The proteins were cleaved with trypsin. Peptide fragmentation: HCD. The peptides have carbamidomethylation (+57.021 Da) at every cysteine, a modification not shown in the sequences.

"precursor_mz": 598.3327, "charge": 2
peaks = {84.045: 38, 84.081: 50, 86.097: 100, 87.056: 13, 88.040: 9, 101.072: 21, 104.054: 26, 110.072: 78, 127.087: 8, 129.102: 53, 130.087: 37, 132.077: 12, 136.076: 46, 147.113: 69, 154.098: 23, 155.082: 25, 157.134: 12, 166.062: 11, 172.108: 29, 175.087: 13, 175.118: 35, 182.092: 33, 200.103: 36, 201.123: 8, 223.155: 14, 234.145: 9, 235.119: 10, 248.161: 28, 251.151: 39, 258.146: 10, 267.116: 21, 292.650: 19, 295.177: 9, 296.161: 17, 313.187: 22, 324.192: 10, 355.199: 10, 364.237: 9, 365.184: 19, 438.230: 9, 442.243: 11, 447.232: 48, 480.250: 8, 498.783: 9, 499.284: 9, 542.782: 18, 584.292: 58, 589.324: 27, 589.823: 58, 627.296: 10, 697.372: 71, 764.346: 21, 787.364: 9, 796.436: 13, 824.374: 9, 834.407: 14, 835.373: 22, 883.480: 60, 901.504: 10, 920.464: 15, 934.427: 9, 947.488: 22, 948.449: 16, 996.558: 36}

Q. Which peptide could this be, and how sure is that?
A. QALSVLHGSQR
Match confidence: firm, 99%

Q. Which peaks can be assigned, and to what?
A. 86.097 is Imm-L/I; 110.072 is Imm-H; 697.372 is y6; 883.480 is y8; 584.292 is y5; 589.823 is precursor-NH3²⁺; 447.232 is y4; 251.151 is int(LH); 84.045 is Imm-Q-NH3; 200.103 is b2; 996.558 is y9; 175.118 is y1; 182.092 is b2-H2O; 172.108 is a2; 589.324 is precursor-H2O²⁺; 313.187 is b3; 101.072 is a1; 292.650 is y5²⁺; 296.161 is b3-NH3; 223.155 is int(LH-CO); 796.436 is y7; 442.243 is y8²⁺; 499.284 is b5; 295.177 is b3-H2O; 498.783 is y9²⁺; 201.123 is int(LS)